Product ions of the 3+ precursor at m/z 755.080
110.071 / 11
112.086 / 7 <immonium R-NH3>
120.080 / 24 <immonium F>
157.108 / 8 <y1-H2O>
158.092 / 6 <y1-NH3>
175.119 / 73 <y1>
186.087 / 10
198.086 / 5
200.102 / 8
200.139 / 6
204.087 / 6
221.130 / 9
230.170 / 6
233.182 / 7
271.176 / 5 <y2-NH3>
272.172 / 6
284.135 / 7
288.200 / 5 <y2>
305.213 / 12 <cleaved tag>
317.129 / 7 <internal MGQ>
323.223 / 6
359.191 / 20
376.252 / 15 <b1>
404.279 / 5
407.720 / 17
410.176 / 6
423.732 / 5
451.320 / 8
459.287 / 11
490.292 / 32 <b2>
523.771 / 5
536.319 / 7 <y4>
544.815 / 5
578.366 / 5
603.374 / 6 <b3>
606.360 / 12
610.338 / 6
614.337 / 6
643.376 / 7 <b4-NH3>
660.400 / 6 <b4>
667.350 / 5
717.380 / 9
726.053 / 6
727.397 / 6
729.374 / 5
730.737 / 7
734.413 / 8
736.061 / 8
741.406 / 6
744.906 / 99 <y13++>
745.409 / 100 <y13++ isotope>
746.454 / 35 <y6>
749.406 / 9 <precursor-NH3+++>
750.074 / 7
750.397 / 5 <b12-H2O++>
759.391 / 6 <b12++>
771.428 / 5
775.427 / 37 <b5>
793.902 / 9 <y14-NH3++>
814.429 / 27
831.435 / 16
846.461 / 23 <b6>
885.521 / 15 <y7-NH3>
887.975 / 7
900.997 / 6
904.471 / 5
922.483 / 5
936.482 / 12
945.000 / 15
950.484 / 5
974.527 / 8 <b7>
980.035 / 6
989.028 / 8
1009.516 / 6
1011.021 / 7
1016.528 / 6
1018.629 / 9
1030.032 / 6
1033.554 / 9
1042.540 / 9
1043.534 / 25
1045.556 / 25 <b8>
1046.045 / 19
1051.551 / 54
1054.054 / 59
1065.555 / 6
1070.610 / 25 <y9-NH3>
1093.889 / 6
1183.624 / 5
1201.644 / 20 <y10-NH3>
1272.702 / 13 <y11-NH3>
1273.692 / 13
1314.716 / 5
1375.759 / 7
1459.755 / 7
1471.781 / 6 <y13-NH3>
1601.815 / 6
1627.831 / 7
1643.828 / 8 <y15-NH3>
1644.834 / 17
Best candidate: [+304.2071]-ANIGDAQAMGQRPITFLR 0.99
Modifications: a TMTpro tag on the N-terminus; Theoretical neutral mass: 2262.2228 Da; Intensity explained: 50%; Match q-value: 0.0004; Organism: Homo sapiens

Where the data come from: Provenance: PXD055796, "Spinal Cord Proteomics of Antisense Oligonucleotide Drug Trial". Source organism: Homo sapiens. The sample: run type: fraction series; material: spinal cord tissue; extract: high-pH reversed-phase peptide fraction; fraction: 05. Proteins were cut into peptides with trypsin. Measured on Orbitrap Astral (HCD).